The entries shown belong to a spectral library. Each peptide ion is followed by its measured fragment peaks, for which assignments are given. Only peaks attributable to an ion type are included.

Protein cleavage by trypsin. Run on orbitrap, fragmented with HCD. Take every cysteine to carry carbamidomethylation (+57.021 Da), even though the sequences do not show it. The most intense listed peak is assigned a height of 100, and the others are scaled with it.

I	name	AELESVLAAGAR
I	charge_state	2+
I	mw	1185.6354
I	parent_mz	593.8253
> [173.0914,35] (a2)
> [175.1190,20] (y1)
> [201.0870,76] (b2)
> [215.1403,15] (internal EL-CO)
> [243.1329,24] (internal EL)
> [303.1788,13] (y3)
> [314.1715,19] (b3)
> [374.2137,22] (y4)
> [445.2523,42] (y5)
> [558.3366,79] (y6)
> [657.4006,28] (y7)
> [744.4352,100] (y8)
> [873.4802,71] (y9)
> [986.5601,41] (y10)
ID confidence: almost certain, 99%

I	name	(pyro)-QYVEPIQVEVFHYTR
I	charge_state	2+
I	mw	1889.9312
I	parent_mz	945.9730
> [120.0801,24] (imm. F)
> [136.0755,52] (imm. Y)
> [183.1479,51] (internal PI-CO)
> [199.1062,15] (internal EP-CO)
> [211.1437,49] (internal PI)
> [227.1019,55] (internal EP)
> [229.1165,21] (internal VE)
> [326.1696,19] (internal VEP)
> [339.2015,61] (internal PIQ)
> [346.1754,20] (a3)
> [374.1686,47] (b3)
> [576.2870,19] (y4)
> [723.3582,27] (y5)
> [951.4608,29] (y7)
> [1050.5190,51] (y8)
> [1178.5854,25] (y9)
> [1388.7440,100] (y11)
ID confidence: almost certain, 99%

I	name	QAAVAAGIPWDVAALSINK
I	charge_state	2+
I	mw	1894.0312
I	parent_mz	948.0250
> [159.0918,5] (imm. W)
> [172.1089,6] (a2)
> [200.1040,18] (b2)
> [242.1499,7] (internal AAV)
> [261.1563,8] (y2)
> [271.1402,28] (b3)
> [313.1877,6] (internal AAVA)
> [353.1796,11] (b4-NH3)
> [370.2109,16] (b4)
> [424.2213,8] (b5-NH3)
> [441.2465,13] (b5)
> [461.2722,9] (y4)
> [495.2599,7] (b6-NH3)
> [512.2792,6] (b6)
> [552.2757,13] (b7-NH3)
> [569.3044,11] (b7)
> [574.3580,5] (y5)
> [640.3097,8] (internal PWDVAA)
> [645.3962,9] (y6)
> [664.3752,7] (b8-H2O)
> [682.3821,7] (b8)
> [716.4307,7] (y7)
> [815.4970,5] (y8)
> [1213.6573,100] (y11)
> [1383.7728,23] (y13)
> [1454.7942,20] (y14)
> [1525.8348,19] (y15)
ID confidence: almost certain, 99%